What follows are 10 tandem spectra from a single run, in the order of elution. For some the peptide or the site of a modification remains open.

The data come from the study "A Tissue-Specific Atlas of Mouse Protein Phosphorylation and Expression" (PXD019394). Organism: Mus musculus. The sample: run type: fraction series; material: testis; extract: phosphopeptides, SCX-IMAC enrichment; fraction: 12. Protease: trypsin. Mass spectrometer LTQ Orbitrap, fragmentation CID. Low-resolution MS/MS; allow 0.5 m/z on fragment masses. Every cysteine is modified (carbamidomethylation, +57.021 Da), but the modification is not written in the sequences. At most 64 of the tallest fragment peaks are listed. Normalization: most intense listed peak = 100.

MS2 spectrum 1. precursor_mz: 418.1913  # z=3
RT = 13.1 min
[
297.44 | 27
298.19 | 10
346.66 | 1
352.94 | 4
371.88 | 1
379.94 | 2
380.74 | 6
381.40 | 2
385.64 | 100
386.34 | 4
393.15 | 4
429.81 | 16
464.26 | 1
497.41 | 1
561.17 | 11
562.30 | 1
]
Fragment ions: y5++ or b3-H3PO4 = 297.44, y7-H3PO4++ = 380.74, precursor-H3PO4+++ = 385.64, y7++ = 429.81, b5-H3PO4 = 561.17, b5-H3PO4 M+1 = 562.30
Candidate peptides:
* RAS(+79.97)PS(+79.97)PPPKR: 90%
Chemical formula: C47H83N17O19P2
Backbone bonds with an ion: 1 of 9
Organism: Mus musculus

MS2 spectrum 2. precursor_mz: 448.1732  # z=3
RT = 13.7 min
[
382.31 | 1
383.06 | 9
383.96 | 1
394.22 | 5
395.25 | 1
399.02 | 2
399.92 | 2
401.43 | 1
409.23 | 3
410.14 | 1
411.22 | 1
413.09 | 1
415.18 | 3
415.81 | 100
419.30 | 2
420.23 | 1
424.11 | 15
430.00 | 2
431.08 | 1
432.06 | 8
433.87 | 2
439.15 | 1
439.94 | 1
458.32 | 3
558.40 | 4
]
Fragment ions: no assignments
Candidate peptides: unidentified

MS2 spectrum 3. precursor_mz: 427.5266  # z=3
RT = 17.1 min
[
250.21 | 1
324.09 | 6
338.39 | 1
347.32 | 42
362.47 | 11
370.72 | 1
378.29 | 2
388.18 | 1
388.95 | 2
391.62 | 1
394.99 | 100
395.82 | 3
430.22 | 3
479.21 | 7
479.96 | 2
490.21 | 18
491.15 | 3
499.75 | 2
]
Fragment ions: b2 = 324.09, y6++ = 347.32, precursor-H3PO4+++ = 394.99, y8-H3PO4++ = 430.22, y8++ = 479.21, b4-H3PO4 = 490.21, b4-H3PO4 M+1 = 491.15
Candidate peptides:
* RS(+79.97)PS(+79.97)PPPARR: 70%

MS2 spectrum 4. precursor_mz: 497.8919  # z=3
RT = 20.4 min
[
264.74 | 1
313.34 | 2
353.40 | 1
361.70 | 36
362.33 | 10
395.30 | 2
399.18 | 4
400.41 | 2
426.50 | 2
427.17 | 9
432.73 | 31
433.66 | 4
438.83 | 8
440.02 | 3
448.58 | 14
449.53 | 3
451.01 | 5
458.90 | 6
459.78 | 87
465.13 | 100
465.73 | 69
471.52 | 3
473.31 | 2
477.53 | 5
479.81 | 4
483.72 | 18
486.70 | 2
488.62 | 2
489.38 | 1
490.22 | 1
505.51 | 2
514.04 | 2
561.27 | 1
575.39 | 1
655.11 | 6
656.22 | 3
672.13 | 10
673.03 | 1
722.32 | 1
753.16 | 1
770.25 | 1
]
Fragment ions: no assignments
Candidate peptides: no reliable match

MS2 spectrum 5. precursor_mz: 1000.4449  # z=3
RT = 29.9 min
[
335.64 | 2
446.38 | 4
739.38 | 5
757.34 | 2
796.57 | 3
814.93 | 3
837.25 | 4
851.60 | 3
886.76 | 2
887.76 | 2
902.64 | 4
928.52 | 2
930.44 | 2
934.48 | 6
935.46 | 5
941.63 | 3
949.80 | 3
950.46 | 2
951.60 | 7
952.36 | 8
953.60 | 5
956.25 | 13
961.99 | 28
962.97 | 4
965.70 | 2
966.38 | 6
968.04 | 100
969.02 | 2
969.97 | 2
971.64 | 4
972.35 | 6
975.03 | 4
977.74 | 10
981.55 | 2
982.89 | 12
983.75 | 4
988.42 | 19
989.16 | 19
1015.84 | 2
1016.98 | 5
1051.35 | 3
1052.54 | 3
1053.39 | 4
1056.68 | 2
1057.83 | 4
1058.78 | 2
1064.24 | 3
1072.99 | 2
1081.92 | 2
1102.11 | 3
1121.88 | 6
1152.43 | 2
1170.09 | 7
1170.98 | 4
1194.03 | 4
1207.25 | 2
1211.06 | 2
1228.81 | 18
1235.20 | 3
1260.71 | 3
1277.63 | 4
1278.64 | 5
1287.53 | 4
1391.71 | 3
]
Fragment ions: y4 = 446.38, y7-H3PO4 = 739.38, y7 = 837.25, y8 = 950.46, precursor-H3PO4+++ = 968.04, b9 = 972.35, b18++ = 975.03, y10 = 1152.43, y21++ = 1170.09, b22++ = 1194.03, b23-H3PO4++ = 1228.81
Candidate peptides:
* LSQNSMHSSPASSNYQQTTISHS(+79.97)PSSR: 65%
* LSQNSMHSSPASSNYQQTTIS(+79.97)HSPSSR: 10%
The peaks do not settle the modification site.

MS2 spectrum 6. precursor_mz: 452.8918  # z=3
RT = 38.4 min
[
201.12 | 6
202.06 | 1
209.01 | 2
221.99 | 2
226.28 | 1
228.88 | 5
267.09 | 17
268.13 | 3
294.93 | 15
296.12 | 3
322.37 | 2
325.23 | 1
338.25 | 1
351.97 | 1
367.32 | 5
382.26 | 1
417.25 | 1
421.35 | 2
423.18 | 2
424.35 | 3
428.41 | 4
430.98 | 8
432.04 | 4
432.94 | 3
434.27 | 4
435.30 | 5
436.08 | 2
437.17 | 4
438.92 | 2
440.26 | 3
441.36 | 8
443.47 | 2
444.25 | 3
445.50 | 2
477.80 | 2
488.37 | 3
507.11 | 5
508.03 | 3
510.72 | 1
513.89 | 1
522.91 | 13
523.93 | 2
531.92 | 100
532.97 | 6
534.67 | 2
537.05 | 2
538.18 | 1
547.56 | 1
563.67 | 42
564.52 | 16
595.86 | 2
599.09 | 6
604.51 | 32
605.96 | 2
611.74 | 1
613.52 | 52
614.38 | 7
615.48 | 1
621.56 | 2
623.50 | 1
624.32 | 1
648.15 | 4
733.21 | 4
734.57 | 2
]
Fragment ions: a2 = 267.09, b2 = 294.93, y6++ = 367.32, y8++ = 488.37, y9-H2O++ = 522.91, y9++ = 531.92, y10-H2O++ = 604.51, b10++ = 605.96, y10++ = 613.52
Candidate peptides:
* MYSIEPADRFK: 65%

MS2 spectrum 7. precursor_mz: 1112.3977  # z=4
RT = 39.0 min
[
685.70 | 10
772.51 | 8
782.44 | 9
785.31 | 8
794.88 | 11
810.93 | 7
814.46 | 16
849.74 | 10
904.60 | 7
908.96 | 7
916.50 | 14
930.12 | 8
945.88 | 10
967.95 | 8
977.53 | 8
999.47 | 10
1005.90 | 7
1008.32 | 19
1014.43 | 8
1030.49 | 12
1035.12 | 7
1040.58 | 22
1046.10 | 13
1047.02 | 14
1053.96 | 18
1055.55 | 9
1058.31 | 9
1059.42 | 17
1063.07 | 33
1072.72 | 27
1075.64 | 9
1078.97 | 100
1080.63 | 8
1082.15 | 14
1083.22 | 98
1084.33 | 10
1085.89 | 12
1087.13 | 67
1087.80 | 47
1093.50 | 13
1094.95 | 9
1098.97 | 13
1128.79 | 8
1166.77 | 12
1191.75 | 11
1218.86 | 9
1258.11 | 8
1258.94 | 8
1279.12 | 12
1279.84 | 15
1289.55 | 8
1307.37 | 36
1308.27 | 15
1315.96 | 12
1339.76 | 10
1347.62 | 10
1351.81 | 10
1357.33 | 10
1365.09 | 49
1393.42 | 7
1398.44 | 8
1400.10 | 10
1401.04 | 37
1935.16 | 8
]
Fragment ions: no assignments
Candidate peptides: not identified

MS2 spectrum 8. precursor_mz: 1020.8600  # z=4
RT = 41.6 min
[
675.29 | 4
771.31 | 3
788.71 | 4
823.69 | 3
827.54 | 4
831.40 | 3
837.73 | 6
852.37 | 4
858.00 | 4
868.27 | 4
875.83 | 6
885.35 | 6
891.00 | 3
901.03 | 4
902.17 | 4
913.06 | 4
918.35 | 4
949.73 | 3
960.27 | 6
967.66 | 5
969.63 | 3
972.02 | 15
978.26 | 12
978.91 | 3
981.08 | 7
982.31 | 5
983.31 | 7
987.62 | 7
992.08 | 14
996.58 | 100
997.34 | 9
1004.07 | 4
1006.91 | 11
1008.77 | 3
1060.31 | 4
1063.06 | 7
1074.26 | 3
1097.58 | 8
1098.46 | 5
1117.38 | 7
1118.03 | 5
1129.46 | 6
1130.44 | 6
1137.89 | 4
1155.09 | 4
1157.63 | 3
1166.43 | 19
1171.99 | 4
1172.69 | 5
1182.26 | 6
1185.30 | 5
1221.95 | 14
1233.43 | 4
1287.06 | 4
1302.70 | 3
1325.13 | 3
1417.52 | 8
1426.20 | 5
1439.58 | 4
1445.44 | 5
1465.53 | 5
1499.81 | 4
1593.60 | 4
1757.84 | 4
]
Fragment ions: no assignments
Candidate peptides: no peptide assigned

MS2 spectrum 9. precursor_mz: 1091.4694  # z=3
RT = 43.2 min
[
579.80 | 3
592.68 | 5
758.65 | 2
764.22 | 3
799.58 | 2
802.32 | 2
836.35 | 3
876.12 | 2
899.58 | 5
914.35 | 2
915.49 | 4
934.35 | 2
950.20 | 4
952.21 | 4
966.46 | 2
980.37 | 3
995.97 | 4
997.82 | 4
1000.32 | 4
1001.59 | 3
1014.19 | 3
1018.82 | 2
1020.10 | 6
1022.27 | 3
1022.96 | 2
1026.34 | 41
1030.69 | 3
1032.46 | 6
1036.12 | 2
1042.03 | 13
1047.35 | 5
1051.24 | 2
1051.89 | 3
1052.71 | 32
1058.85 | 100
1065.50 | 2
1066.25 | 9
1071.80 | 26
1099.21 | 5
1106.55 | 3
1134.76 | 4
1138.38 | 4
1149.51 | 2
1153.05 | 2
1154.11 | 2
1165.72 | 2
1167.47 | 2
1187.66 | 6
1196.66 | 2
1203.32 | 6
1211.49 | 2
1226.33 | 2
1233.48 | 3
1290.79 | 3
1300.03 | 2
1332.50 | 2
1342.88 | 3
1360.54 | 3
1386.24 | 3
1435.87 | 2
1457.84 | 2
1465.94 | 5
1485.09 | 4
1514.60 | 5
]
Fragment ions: no assignments
Candidate peptides: none found

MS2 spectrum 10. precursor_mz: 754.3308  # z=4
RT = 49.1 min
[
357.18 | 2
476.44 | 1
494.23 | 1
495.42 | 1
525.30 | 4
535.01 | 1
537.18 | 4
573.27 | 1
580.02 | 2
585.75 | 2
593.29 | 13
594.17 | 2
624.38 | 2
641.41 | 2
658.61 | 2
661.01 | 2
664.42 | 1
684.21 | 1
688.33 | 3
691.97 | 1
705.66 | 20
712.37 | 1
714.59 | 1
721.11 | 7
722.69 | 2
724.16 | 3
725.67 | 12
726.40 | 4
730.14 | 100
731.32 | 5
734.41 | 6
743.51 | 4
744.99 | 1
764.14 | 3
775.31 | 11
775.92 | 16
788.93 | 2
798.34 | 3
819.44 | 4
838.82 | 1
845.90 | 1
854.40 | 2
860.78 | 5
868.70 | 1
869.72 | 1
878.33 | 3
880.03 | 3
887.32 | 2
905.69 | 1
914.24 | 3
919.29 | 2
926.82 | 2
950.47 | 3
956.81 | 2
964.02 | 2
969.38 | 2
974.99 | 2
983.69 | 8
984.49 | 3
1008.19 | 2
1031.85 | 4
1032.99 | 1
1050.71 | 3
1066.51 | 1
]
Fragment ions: y8++ = 525.30, b5-H3PO4 = 593.29, b5-H3PO4 M+1 = 594.17, y5 = 688.33, precursor-H3PO4++++ = 730.14, y20+++ = 775.31, y6 = 819.44, b16++ = 926.82, y7 = 950.47, b17++ = 983.69
Candidate peptides:
* S(+79.97)RSLS(+79.97)PGRTSGTFDNEIVMMNHVYR: 30%
* SRS(+79.97)LS(+79.97)PGRTSGTFDNEIVMMNHVYR: 20%
* S(+79.97)RS(+79.97)LSPGRTSGTFDNEIVMMNHVYR: 5%
The peaks do not settle the modification site.